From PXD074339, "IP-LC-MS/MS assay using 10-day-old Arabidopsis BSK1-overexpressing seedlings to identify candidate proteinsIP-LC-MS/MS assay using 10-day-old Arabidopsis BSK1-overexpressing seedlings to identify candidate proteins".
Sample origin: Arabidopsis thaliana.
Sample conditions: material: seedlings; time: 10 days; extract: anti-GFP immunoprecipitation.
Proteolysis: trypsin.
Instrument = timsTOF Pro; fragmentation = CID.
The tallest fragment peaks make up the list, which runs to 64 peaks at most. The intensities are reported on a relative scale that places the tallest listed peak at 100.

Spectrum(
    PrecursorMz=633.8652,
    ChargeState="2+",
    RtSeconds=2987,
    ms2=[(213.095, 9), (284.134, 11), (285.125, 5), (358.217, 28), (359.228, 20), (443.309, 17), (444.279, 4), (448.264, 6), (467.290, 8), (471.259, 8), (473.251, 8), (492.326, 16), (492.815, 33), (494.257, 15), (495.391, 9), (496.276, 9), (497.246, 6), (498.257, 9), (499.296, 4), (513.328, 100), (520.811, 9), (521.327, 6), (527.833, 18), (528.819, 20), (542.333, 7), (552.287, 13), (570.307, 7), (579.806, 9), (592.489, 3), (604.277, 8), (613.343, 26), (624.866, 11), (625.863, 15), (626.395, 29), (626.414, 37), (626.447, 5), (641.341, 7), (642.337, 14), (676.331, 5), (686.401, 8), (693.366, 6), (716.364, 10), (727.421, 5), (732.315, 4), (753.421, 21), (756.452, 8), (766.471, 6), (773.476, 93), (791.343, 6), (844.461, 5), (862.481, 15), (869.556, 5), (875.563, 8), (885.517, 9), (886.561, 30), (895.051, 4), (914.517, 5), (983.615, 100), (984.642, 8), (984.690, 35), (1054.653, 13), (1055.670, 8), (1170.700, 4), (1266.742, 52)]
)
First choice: PDAPLFIPAAVR, probability 0.90
Elemental formula: C60H95N15O15
Precursor error: +2.1 ppm
Intensity explained: 51%
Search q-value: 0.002
Observed mass: 1265.716 Da
Cleavage: one end was not made by the enzyme
Order taken from the database: P1-D2, P8-R12
Fragment assignments: 358.217 is internal-PLF | 494.257 is b5 | 513.328 is y5 | 527.833 is y10++ | 613.343 is a6 | 624.866 is prec-H2O++ | 626.395 is y6 | 641.341 is b6 | 756.452 is y7-NH3 | 773.476 is y7 | 886.561 is y8 | 983.615 is y9 | 1054.653 is y10 | 1266.742 is prec